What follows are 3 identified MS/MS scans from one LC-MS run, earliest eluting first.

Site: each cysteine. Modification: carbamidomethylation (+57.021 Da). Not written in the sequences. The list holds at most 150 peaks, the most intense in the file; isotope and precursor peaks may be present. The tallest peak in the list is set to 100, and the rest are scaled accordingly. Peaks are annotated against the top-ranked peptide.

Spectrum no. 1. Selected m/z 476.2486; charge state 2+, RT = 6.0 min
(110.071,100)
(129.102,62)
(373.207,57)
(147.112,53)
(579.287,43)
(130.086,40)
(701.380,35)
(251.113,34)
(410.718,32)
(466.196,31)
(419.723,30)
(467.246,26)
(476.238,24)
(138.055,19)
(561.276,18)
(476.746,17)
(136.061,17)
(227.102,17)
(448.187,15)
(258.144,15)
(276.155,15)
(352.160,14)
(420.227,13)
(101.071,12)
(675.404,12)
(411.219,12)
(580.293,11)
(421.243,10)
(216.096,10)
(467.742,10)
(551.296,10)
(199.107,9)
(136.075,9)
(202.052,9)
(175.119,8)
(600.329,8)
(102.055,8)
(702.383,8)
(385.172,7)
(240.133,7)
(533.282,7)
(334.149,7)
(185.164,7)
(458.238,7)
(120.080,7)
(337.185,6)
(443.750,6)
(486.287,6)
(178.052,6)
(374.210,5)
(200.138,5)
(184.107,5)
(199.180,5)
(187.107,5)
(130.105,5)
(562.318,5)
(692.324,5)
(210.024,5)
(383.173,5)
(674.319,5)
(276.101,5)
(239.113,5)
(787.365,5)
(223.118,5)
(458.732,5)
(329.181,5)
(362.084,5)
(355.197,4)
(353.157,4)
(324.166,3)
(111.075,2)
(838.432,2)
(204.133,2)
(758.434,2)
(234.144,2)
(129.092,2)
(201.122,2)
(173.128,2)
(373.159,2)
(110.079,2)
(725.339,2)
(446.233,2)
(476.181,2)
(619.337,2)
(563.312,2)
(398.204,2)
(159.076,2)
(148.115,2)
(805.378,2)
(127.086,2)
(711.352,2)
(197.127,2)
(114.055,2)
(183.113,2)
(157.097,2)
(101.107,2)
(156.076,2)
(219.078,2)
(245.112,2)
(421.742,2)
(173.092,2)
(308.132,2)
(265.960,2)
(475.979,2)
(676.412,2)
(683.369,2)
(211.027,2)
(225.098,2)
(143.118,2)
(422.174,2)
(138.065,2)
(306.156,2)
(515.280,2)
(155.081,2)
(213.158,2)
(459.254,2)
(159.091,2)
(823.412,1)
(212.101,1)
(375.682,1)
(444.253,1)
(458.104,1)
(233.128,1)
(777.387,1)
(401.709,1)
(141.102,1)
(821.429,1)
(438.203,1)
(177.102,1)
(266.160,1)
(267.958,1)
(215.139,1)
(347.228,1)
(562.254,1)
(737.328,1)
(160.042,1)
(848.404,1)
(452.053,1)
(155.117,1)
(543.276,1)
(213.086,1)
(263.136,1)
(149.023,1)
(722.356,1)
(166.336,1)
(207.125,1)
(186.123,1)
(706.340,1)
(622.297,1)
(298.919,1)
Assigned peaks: 147.112 y1 +K, 276.155 y2 +E, 373.207 y3 +P, 486.287 y4 +L, 600.329 y5 +N, 701.380 y6 +T, 838.432 y7 +H, 419.723 y7 2+, 114.055 b1 +(ac)-A, 251.113 b2 +H, 352.160 b3 +T, 579.287 b5 +NL, 805.378 b7 +PE, 129.102 y1-H2O, 130.086 y1-NH3, 258.144 y2-H2O, 355.197 y3-H2O, 683.369 y6-H2O, 410.718 y7-H2O 2+, 334.149 b3-H2O, 448.187 b4-H2O, 561.276 b5-H2O, 562.254 b5-NH3, 787.365 b7-H2O, 223.118 a2, 324.166 a3, 777.387 a7, 467.246 precursor-H2O 2+, 199.107 int(PE-CO), 216.096 int(TN), 227.102 int(PE), 239.113 int(HT), 329.181 int(TNL), 353.157 int(HTN), 101.107 imm K, 102.055 imm E, 110.071 imm H, 111.075 imm H isotope, 130.105 y1-H2O isotope, 148.115 y1 isotope, 374.210 y3 isotope, 411.219 y7-H2O 2+ isotope, 420.227 y7 2+ isotope, 580.293 b5 isotope, 702.383 y6 isotope
ID: (ac)-AHTNLPEK
How sure: very high
Other candidates: nothing close
Mass error: +0.5 ppm
Intensity explained: 64%
Cleavages seen: 7 of 7
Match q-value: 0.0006
From protein: Nck-associated protein 1 homolog (napA, Q869Q3)
Taxon: Dictyostelium discoideum

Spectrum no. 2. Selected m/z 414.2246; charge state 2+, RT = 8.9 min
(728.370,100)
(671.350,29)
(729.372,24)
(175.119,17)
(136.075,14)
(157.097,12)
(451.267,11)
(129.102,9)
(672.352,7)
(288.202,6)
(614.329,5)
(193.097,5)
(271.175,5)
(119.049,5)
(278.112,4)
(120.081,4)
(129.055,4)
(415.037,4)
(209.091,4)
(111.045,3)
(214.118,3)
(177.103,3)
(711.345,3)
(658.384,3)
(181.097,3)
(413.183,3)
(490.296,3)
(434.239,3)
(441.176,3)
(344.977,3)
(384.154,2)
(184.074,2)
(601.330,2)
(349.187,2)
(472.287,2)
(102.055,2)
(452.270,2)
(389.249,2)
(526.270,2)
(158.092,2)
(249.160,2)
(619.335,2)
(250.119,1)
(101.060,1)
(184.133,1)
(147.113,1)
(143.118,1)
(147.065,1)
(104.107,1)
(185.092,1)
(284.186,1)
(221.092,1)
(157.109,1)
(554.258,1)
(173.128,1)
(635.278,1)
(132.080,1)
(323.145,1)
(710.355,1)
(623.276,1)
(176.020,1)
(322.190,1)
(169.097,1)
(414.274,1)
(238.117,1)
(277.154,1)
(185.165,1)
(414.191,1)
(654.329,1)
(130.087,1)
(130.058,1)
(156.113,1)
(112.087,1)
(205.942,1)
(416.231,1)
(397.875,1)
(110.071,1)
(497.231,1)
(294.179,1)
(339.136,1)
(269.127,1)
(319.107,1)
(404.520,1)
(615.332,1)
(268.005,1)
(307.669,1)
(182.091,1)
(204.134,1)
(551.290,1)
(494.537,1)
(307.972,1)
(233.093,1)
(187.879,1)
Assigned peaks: 175.119 y1 +R, 288.202 y2 +L, 451.267 y3 +Y, 614.329 y4 +Y, 307.669 y4 2+, 671.350 y5 +G, 728.370 y6 +G, 157.097 b2 +VG, 214.118 b3 +G, 157.109 y1-H2O, 158.092 y1-NH3, 271.175 y2-NH3, 434.239 y3-NH3, 654.329 y5-NH3, 711.345 y6-NH3, 129.102 a2, 193.097 int(GY-CO), 221.092 int(GY), 249.160 int(YL-CO), 277.154 int(YL), 278.112 int(GGY), 384.154 int(GYY), 441.176 int(GGYY), 112.087 imm R-NH3, 136.075 imm Y, 452.270 y3 isotope, 615.332 y4 isotope, 672.352 y5 isotope, 729.372 y6 isotope
ID: VGGYYLR
How sure: very high
Other candidates: nothing close
Mass error: +1.1 ppm
Intensity explained: 76%
Cleavages seen: 6 of 6
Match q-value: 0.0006
From protein: J domain-containing protein (dnajc13, Q54LZ3)
Taxon: Dictyostelium discoideum

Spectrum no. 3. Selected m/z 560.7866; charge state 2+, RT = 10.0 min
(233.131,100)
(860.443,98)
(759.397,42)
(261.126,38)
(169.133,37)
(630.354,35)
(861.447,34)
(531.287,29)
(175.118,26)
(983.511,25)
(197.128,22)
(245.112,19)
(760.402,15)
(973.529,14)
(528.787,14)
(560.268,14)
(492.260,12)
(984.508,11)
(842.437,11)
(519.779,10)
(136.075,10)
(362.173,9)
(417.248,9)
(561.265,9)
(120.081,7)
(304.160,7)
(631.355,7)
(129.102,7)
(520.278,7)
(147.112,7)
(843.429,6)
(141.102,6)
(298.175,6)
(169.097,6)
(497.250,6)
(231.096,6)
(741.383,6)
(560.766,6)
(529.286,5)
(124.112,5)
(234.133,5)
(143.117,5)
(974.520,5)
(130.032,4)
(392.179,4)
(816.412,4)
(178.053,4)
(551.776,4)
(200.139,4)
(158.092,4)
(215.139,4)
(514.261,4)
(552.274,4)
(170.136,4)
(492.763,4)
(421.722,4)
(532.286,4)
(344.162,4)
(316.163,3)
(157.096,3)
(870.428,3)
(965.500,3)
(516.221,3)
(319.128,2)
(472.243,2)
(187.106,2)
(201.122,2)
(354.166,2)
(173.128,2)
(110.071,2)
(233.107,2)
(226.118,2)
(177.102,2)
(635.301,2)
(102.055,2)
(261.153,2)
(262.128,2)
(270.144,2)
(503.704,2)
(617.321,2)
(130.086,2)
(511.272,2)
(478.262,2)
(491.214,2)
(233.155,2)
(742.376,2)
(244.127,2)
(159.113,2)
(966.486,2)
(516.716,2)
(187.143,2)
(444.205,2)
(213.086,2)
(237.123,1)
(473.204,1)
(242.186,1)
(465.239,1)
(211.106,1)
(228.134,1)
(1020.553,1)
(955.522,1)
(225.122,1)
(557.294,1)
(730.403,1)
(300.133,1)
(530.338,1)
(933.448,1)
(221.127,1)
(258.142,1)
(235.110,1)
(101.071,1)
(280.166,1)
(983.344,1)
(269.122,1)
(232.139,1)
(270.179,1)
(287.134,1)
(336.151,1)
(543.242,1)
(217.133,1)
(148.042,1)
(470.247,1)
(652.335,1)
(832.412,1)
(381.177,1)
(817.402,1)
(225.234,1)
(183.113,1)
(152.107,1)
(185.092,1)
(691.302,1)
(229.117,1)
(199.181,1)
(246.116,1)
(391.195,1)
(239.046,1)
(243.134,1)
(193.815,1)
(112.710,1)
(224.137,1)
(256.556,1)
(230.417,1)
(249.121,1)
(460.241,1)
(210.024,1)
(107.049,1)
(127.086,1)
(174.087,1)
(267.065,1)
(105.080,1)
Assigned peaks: 175.118 y1 +R, 304.160 y2 +E, 417.248 y3 +I, 531.287 y4 +N, 630.354 y5 +V, 759.397 y6 +E, 860.443 y7 +T, 973.529 y8 +L, 261.126 b2 +M(ox)L, 362.173 b3 +T, 491.214 b4 +E, 817.402 b7 +VNI, 158.092 y1-NH3, 287.134 y2-NH3, 514.261 y4-NH3, 741.383 y6-H2O, 742.376 y6-NH3, 842.437 y7-H2O, 421.722 y7-H2O 2+, 955.522 y8-H2O, 478.262 y8-H2O 2+, 197.128 b2-CH4SO, 298.175 b3-CH4SO, 344.162 b3-H2O, 473.204 b4-H2O, 233.131 a2, 528.787 precursor-CH4SO 2+, 551.776 precursor-H2O 2+, 187.143 int(LT-CO), 200.139 int(NI-CO), 201.122 int(EV-CO), 211.106 int(EV-H2O), 213.086 int(TE-H2O), 215.139 int(LT), 225.122 int(IE-H2O), 228.134 int(NI), 229.117 int(EV), 231.096 int(TE), 243.134 int(IE), 444.205 int(TEVN), 102.055 imm E, 234.133 a2 isotope, 262.128 b2 isotope, 529.286 precursor-CH4SO 2+ isotope, 532.286 y4 isotope, 552.274 precursor-H2O 2+ isotope, 631.355 y5 isotope, 760.402 y6 isotope, 861.447 y7 isotope
ID: M(ox)LTEVNIER
How sure: very high
Other candidates: nothing close
Mass error: -0.7 ppm
Intensity explained: 63%
Cleavages seen: 8 of 8
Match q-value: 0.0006
From protein: ATP synthase subunit alpha, mitochondrial (atp1, Q9XPJ9)
Taxon: Dictyostelium discoideum

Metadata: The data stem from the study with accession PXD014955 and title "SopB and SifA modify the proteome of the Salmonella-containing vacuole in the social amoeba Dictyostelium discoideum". Species in the dataset: Dictyostelium discoideum and Salmonella enterica subsp. enterica serovar Typhimurium str. 14028S. Sample conditions: fraction: gel slice 2. Digestion of the proteins employed trypsin. MS instrument: Q Exactive | fragmentation: HCD.